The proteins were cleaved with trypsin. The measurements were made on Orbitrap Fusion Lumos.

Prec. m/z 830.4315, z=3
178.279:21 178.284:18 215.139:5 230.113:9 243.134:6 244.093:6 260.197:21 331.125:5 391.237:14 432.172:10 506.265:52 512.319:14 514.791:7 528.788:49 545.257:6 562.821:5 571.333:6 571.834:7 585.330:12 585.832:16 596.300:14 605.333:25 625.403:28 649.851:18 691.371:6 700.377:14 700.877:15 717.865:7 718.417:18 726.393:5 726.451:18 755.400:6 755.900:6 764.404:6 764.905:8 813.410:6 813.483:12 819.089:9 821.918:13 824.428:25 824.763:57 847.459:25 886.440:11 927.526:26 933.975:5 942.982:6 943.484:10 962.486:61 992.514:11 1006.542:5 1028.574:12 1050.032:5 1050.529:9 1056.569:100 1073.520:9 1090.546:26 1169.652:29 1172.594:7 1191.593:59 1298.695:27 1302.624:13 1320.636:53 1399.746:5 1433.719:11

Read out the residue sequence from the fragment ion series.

Precursor m/z 830.4315, charge 3+, neutral mass 2488.273 Da.

Stepping through the y ions from the C-terminus, beginning from water plus a proton (19.018):
y2 260.197: +241.179 = a mass that would fit K + L/I
y3 391.237: +131.040 = M
y4 506.265: +115.028 = D
y5 605.333: +99.068 = V
y6 718.417: +113.084 = L/I
y7 847.459: +129.042 = E
y8 962.486: +115.027 = D
y9 1090.546: +128.060 = Q
y10 1191.593: +101.047 = T
y11 1320.636: +129.043 = E
y12 1433.719: +113.083 = L/I
From the last y ion to the intact peptide (MH+): 1055.56 = a gap that this step does not resolve

The b series goes from the N-terminus, and its starting value is a proton (1.007):
b(n) 512.319: +511.312 = a gap that this step does not resolve
b(n) 625.403: +113.084 = L/I
b(n) 726.451: +101.048 = T
b(n) 813.483: +87.032 = S
b(n) 927.526: +114.043 = N
b(n) 1056.569: +129.043 = E
b(n) 1169.652: +113.083 = L/I
b(n) 1298.695: +129.043 = E
b(n) 1399.746: +101.051 = T

Reading, N- to C-terminus: [gap 511.312]LTSNELETQDELVDM[gap 241.179] (unresolved stretches are given as masses). Any L could be I.

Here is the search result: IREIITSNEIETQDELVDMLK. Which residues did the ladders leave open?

The gap of 511.312 is IREI, calculated 511.312.
The gap of 241.179 is LK, calculated 241.179.
Its calculated mass is 2488.273 Da, and the precursor gives 2488.273.

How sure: 0.99
Fragment ions: 215.139 = internal IT | 230.113 = internal TQ | 243.134 = internal EI | 244.093 = internal NE | 260.197 = y2 | 331.125 = internal SNE | 391.237 = y3 | 432.172 = internal TSNE | 506.265 = y4 | 512.319 = b4 | 528.788 = b9(2+) | 585.330 = b10(2+) | 585.832 = b10(2+)+i | 596.300 = y10(2+) | 605.333 = y5 | 625.403 = b5 | 649.851 = b11(2+) | 691.371 = b12-18(2+) | 700.377 = b12(2+) | 700.877 = b12(2+)+i | 718.417 = y6 | 726.451 = b6 | 755.400 = b13-18(2+) | 755.900 = b13-18(2+)+i | 764.404 = b13(2+) | 764.905 = b13(2+)+i | 813.410 = b14-17(2+) | 813.483 = b7 | 821.918 = b14(2+) | 824.428 = parent-18(3+) | 824.763 = parent-17(3+) | 847.459 = y7 | 886.440 = b15(2+) | 927.526 = b8 | 933.975 = b16-18(2+) | 942.982 = b16(2+) | 943.484 = b16(2+)+i | 962.486 = y8 | 992.514 = b17(2+) | 1028.574 = a9 | 1050.032 = b18(2+) | 1050.529 = b18(2+)+i | 1056.569 = b9 | 1073.520 = y9-17 | 1090.546 = y9 | 1169.652 = b10 | 1191.593 = y10 | 1298.695 = b11 | 1302.624 = y11-18 | 1320.636 = y11 | 1399.746 = b12 | 1433.719 = y12